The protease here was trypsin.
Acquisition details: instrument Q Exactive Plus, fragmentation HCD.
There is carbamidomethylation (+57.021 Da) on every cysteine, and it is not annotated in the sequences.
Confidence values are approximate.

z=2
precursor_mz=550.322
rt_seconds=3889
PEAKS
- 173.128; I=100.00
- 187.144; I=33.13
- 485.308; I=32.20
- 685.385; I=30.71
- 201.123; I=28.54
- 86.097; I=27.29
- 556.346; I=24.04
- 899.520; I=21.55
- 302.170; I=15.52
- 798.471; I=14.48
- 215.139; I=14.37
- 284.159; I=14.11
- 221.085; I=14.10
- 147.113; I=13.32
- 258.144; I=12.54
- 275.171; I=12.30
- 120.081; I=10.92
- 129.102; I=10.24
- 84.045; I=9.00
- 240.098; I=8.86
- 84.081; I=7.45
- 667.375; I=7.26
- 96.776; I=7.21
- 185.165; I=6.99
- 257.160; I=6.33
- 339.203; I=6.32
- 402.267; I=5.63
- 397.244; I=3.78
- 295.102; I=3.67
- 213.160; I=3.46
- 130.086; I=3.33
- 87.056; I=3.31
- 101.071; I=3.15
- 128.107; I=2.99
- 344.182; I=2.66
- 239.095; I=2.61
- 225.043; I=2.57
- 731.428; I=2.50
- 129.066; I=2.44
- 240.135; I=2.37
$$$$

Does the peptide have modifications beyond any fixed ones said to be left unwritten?
Negative.

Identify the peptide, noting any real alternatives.
SITLEAPIQK
P(correct): 99%
Next best: n/a

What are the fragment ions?
84.045 → imm. E-H2O
84.081 → imm. K-NH3
86.097 → imm. L/I
101.071 → imm. Q
129.102 → y1-H2O
130.086 → y1-NH3
147.113 → y1
173.128 → a2
187.144 → internal-IT-CO
201.123 → b2
215.139 → internal-IT
257.160 → y2-H2O
258.144 → y2-NH3
275.171 → y2
284.159 → b3-H2O
302.170 → b3
339.203 → internal-PIQ
344.182 → internal-TLE
397.244 → b4-H2O
485.308 → y4
556.346 → y5
667.375 → y6-H2O
685.385 → y6
798.471 → y7
899.520 → y8

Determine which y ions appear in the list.
y1, y2, y4, y5, y6, y7 and y8.

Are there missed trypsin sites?
None present.

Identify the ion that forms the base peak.
Ion: a2. m/z: 173.128. Corresponds to the first 2 residues (SI), charge 1+, minus CO.

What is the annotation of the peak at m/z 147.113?
That's y1 at m/z 147.113, in other words the last residue (K), charge 1+.